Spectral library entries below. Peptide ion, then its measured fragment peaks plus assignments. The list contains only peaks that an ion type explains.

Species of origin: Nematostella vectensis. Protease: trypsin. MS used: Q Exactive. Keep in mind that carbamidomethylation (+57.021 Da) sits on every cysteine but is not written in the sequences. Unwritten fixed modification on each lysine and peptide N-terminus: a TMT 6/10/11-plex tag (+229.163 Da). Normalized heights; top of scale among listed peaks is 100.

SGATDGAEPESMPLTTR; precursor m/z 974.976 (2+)
104.053 4.7 imm(M)
112.087 5.3 imm(R-17)
157.108 2.5 y1-18
158.092 6.2 y1-17
175.119 35.5 y1
183.148 5.6 int PL-28
203.102 4.7 int TT
211.143 6.0 int PL
227.101 6.7 int EP
230.169 69.7 intact tag
259.139 4.5 y2-17
276.166 6.5 y2
289.206 10.2 a1
294.180 3.5 int PLT-18
296.123 8.0 int PES-18
312.190 7.6 int PLT
314.133 9.2 int PES
317.201 27.9 b1
346.227 2.7 a2
360.186 6.2 y3-17
374.222 18.8 b2
377.213 6.4 y3
417.264 16.6 a3
445.259 28.8 b3
490.298 2.5 y4
518.312 5.8 a4
546.306 14.4 b4
570.322 19.4 y5-17
587.349 27.3 y5
643.320 5.3 b5-18
661.333 100.0 b5
701.362 2.9 y6-17
718.356 12.1 b6
761.395 14.0 a7
789.391 25.4 b7
805.420 30.6 y7
890.438 14.3 a8
900.416 3.3 b8-18
918.432 78.6 b8
965.969 35.3 prec-18^2
1013.504 2.3 y9-18
1014.482 4.0 y9-17
1031.514 86.2 y9
1116.534 3.3 a10
1142.548 3.1 y10-18
1144.528 12.2 b10
1160.559 11.2 y10
1203.558 2.3 a11
1213.547 8.4 b11-18
1231.561 17.7 b11
1270.610 3.8 y12-18
1288.614 94.8 y12
1334.602 5.3 a12
1344.587 5.9 b12-18
1362.598 19.0 b12
1403.640 13.4 y13
1504.687 13.8 y14
1572.724 3.3 b14
1575.725 5.6 y15
1632.747 13.6 y16
Match confidence: 0.99

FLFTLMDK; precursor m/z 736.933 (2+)
120.080 3.1 imm(F)
215.138 1.1 int TL
230.169 100.0 intact tag
233.164 1.0 int LF-28
261.158 2.0 int LF
344.195 1.5 int LFT-18
349.242 19.7 a1
359.247 1.3 y1-17
362.204 1.8 int LFT
376.274 66.7 y1
377.237 54.9 b1
462.325 7.3 a2
490.320 35.6 b2
491.300 13.0 y2
609.392 6.1 a3
622.339 19.0 y3
637.387 23.9 b3
720.427 4.8 b4-18
727.922 4.1 prec-18^2
818.460 1.3 y5-18
823.523 3.1 a5
833.509 5.7 b5-18
836.470 18.7 y5
851.518 13.8 b5
954.562 1.1 a6
965.523 1.5 y6-18
982.558 7.5 b6
983.537 21.9 y6
1096.621 15.6 y7
1097.584 16.4 b7
Match confidence: 0.99

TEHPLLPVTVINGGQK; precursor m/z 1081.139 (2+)
110.071 4.9 imm(H)
183.148 2.8 int PL-28
211.143 7.8 int PL
230.169 48.9 intact tag
235.118 3.7 int HP
267.108 2.9 int EH
280.165 3.1 int PVT-18
298.175 3.0 int PVT
303.221 4.0 a1
324.227 4.4 int PLL
331.216 15.7 b1
376.274 22.4 y1
397.244 5.0 int PVTV
432.264 9.8 a2
442.248 4.0 b2-18
504.331 6.2 y2
510.326 2.7 int PVTVI
561.353 11.4 y3
569.322 42.2 a3
579.306 4.1 b3-18
597.317 100.0 b3
618.374 25.6 y4
694.370 11.3 b4
715.389 3.4 y5-17
732.417 30.0 y5
779.457 15.9 a5
807.452 48.5 b5
845.501 21.6 y6
851.516 2.6 y14^2
892.542 25.4 a6
920.536 55.9 b6
944.569 11.4 y7
1045.616 17.6 y8
1116.656 5.8 b8
1144.679 3.3 y9
1199.692 5.9 b9-18
1223.725 4.7 y10-18
1224.710 11.0 y10-17
1241.736 96.3 y10
1298.760 3.5 b10-18
1316.768 4.3 b10
1354.821 17.4 y11
1429.853 3.2 b11
1467.903 5.9 y12
1543.902 3.3 b12
1547.932 5.8 y13-17
1564.955 50.0 y13
1600.912 2.1 b13
1684.001 8.6 y14-18
1702.014 4.8 y14
Match confidence: 0.99

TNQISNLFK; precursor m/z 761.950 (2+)
101.071 8.2 imm(Q)
120.080 20.9 imm(F)
230.169 100.0 intact tag
303.221 5.7 a1
331.217 9.3 b1
376.274 43.9 y1
445.259 7.4 b2
523.341 12.3 y2
545.322 6.8 a3
573.316 15.7 b3
636.423 4.7 y3
658.404 3.2 a4
686.397 12.2 b4
750.466 6.0 y4
753.441 5.8 prec-17^2
773.427 3.5 b5
837.498 10.0 y5
887.474 7.2 b6
1000.554 6.0 b7
1147.631 4.7 b8
Match confidence: 0.99

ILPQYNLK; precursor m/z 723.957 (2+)
101.071 4.0 imm(Q)
136.075 6.7 imm(Y)
183.148 1.4 int LP-28
198.123 1.3 int PQ-28
211.143 1.5 int LP
226.118 9.0 int PQ
230.169 100.0 intact tag
315.258 32.7 a1
343.252 71.8 b1
376.274 28.6 y1
389.180 3.2 int PQY
428.340 7.7 a2
456.336 47.9 b2
471.349 1.5 y2-18
489.357 9.9 y2
496.290 5.6 y6^2
502.264 1.3 int LPQY
503.223 3.5 int PQYN
552.832 1.8 y7^2
603.401 12.7 y3
616.306 4.0 int PQYNL
653.455 2.6 a4
681.447 5.7 b4
715.441 6.1 prec-17^2
766.460 17.5 y4
816.515 3.1 a5
844.505 2.8 b5
877.498 3.4 y5-17
894.522 7.4 y5
958.553 5.6 b6
974.550 5.9 y6-17
991.572 63.1 y6
1071.633 3.7 b7
1087.622 1.7 y7-17
1104.655 18.2 y7
Match confidence: 0.99

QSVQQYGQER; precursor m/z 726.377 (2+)
101.071 20.6 imm(Q)
112.087 16.7 imm(R-17)
136.075 32.0 imm(Y)
157.108 3.7 y1-18
158.092 19.4 y1-17
175.118 100.0 y1
186.087 10.2 int GQ
221.091 3.3 int YG
230.169 93.3 intact tag
257.123 9.3 int QQ
287.134 13.8 y2-17
304.160 7.6 y2
315.129 4.6 int GQE
330.232 38.1 a1
349.149 8.0 int QYG
358.227 60.8 b1
415.192 4.7 y3-17
417.264 10.1 a2
432.219 4.0 y3
443.223 3.1 int SVQQ
445.259 45.8 b2
472.214 9.5 y4-17
477.208 3.4 int QQYG
489.240 18.1 y4
516.332 17.6 a3
526.316 8.1 b3-18
544.327 44.7 b3
635.275 9.9 y5-17
644.390 7.6 a4
652.302 17.6 y5
672.385 51.1 b4
717.368 21.5 prec-18^2
763.335 6.0 y6-17
772.447 10.9 a5
780.360 14.8 y6
783.418 6.1 b5-17
800.443 57.9 b5
890.407 3.3 y7-18
891.392 8.9 y7-17
908.418 28.5 y7
935.511 9.6 a6
946.479 3.2 b6-17
963.505 26.3 b6
1003.500 3.6 b7-17
1007.486 21.8 y8
1020.527 19.4 b7
1076.510 3.2 y9-18
1077.493 3.0 y9-17
1094.519 76.1 y9
1148.586 12.8 b8
Match confidence: 0.99